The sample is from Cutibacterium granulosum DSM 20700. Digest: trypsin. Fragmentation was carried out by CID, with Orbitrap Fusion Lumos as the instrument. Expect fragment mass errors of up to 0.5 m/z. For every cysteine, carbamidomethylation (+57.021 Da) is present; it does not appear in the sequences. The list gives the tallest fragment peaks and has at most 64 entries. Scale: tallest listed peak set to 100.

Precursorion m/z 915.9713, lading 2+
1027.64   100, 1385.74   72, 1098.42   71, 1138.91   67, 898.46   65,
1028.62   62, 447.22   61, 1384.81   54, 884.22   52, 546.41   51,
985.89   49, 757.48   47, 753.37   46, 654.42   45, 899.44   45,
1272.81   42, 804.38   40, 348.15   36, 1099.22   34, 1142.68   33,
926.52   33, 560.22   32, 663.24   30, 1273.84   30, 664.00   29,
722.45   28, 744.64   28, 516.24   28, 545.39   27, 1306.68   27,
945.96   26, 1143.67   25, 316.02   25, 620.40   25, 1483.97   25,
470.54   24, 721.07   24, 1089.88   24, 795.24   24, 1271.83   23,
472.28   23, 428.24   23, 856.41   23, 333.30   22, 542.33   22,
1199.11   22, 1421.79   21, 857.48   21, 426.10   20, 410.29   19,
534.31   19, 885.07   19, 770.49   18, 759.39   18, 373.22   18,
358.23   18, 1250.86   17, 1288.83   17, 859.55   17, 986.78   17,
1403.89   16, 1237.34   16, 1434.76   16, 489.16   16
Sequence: M(ox)EAVIEDPYILIHSGK
Assignment confidence: 0.99
PTMs: oxidation on M1; Explained intensity: 33%; Bond coverage: 7 of 15; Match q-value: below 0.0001; Observed mass: 1829.928 Da; Stretches of unproven order: M1-A3, P8-I10, H13-K16
Annotated peaks: 348.15 b3; 410.29 y4-H2O; 428.24 y4; 447.22 b4; 542.33 b5-H2O; 560.22 b5; 654.42 y6; 804.38 b7; 1027.64 y9; 1028.62 y9 M+1; 1142.68 y10; 1143.67 y10 M+1; 1271.83 y11; 1384.81 y12; 1385.74 b12-H2O; 1403.89 b12; 1483.97 y13